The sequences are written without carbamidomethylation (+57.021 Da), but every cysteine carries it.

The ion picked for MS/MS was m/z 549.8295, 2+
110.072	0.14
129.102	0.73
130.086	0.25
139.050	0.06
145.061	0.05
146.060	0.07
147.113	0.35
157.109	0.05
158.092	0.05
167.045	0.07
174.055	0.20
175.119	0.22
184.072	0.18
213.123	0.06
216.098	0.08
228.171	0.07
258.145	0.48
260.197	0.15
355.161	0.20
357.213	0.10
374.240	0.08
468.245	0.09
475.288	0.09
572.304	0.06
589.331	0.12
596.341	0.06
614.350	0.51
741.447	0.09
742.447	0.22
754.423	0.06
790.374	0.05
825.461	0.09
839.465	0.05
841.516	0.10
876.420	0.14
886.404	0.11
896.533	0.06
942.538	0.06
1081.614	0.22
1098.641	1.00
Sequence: SGLVKPEQLK
How sure: 99%
Not ruled out: -
Chemical formula: C49H87N13O15
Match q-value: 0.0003
Protein: Eukaryotic translation initiation factor eIF1 (LOC118278568, A0A2H1W5E9)
Order taken from the database: S1-G2, P6-Q8
Ions assigned: 129.10 [y1-H2O] | 130.09 [y1-NH3] | 145.06 [b2] | 147.11 [y1] | 258.15 [b3] | 260.20 [y2] | 355.16 [internal PEQ] | 357.21 [b4] | 468.25 [internal PEQL] | 596.34 [y5-H2O] | 614.35 [y5] | 742.45 [y6] | 839.47 [b8] | 841.52 [y7]

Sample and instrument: Organisms in this study: Spodoptera frugiperda and Trichoplusia ni. Sample details: strain: Sf21; material: cells; extract: tryptic peptides, high pH reversed-phase prefractionated; method: MaxQuant Andromeda peak list, HCD FTMS. The proteins were cleaved with trypsin. Charge deconvolution was applied to those fragments whose charge was readable.